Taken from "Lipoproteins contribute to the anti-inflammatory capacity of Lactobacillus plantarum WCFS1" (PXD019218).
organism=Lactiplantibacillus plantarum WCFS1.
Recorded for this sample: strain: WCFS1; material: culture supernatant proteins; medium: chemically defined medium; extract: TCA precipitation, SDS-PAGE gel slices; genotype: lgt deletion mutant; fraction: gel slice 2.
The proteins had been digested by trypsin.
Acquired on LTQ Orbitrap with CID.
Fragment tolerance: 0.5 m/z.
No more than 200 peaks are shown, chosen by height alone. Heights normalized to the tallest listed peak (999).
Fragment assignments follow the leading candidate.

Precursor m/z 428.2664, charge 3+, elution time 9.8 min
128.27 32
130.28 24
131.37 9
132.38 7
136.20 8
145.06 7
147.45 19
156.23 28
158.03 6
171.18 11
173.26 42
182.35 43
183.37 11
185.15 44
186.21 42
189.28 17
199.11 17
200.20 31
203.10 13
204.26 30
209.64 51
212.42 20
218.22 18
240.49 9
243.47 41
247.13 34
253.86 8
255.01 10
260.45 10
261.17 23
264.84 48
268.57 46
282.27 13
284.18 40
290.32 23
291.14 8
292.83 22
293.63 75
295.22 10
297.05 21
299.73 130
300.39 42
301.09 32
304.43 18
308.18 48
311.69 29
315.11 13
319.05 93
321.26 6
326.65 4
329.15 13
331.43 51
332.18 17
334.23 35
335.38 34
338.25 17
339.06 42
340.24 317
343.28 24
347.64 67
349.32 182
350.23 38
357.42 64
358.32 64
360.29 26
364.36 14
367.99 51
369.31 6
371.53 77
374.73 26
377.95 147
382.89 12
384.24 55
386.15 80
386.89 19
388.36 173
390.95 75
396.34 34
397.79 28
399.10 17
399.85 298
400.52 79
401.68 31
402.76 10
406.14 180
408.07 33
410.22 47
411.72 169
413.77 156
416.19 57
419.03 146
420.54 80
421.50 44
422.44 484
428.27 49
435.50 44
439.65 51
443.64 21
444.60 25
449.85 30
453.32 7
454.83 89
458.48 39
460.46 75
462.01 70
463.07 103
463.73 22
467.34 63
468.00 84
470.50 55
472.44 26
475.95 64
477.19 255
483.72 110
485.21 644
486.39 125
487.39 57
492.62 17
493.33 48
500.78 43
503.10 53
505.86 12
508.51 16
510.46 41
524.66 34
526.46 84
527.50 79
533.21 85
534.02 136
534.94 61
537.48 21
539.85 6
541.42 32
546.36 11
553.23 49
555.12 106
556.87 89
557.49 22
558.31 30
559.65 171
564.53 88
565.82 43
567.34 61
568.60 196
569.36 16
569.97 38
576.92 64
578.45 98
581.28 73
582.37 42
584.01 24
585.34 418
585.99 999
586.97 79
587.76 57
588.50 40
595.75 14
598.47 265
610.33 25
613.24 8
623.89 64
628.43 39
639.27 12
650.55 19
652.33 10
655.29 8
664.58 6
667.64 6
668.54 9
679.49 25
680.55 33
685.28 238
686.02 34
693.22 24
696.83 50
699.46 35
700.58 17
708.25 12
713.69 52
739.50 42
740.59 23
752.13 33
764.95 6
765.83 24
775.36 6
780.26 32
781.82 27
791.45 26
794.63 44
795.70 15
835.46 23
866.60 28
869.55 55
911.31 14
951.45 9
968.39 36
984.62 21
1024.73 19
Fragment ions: [(485.21, "y5"), (422.44, "p-H2O^3"), (585.34, "y12^2"), (340.24, "b7-H2O^2"), (399.85, "b8^2"), (598.47, "b6"), (477.19, "b10^2"), (685.28, "y7"), (568.60, "b12^2"), (349.32, "b7^2"), (388.36, "y4"), (299.73, "b6^2"), (486.39, "y5 13C"), (483.72, "y10-H2O^2"), (556.87, "y11^2"), (533.21, "b11^2")]
Assignment: LGKNGKVTPGIAK
Estimated confidence: 99%
Not ruled out: nothing close
Modifications: none
Monoisotopic mass: 1281.7769 Da
Mass error: +0.4 ppm
Matched intensity: 33%
Bond coverage: 9 of 12
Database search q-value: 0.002
Measured neutral mass: 1281.777 Da
Residues whose order the peaks leave open: K3-K6